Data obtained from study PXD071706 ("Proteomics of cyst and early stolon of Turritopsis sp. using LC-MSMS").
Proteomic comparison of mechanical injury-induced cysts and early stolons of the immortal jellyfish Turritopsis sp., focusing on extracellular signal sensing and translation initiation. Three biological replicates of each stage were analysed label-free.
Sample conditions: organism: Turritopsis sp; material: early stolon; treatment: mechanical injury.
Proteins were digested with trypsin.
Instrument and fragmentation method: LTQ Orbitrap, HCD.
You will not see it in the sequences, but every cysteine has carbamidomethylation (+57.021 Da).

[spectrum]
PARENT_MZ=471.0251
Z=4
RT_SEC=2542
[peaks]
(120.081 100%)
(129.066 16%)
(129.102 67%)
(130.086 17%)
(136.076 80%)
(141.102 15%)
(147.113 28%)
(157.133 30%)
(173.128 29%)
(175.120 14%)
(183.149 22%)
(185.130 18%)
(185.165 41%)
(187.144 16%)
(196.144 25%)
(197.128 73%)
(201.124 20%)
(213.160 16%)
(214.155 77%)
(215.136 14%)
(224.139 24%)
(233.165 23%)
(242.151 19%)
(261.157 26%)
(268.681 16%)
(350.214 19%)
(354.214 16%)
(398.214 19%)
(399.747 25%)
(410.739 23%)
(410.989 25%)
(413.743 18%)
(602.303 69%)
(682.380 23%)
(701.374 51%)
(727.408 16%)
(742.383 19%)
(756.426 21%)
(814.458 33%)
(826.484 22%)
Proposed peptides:
  QLPAGQPIYVLVGFHNK (prob. 90%)
Modifications: none
Chemical formula: C89H137N23O22
Calculated mass: 1880.0309 Da
Precursor mass error: +21.5 ppm
Bonds covered: 7 of 16
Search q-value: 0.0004
Residues the ladder does not order: Q1-L2, P3-V10, G13-F14
Explained peaks: {"120.081": "immonium F", "129.066": "AG internal", "129.102": "y1-H2O", "130.086": "y1-NH3", "136.076": "immonium Y", "147.113": "y1", "185.165": "VL-CO internal", "213.160": "VL internal", "214.155": "a2", "224.139": "b2-H2O", "242.151": "b2", "261.157": "y2", "398.214": "y3", "602.303": "y5", "701.374": "y6", "814.458": "y7"}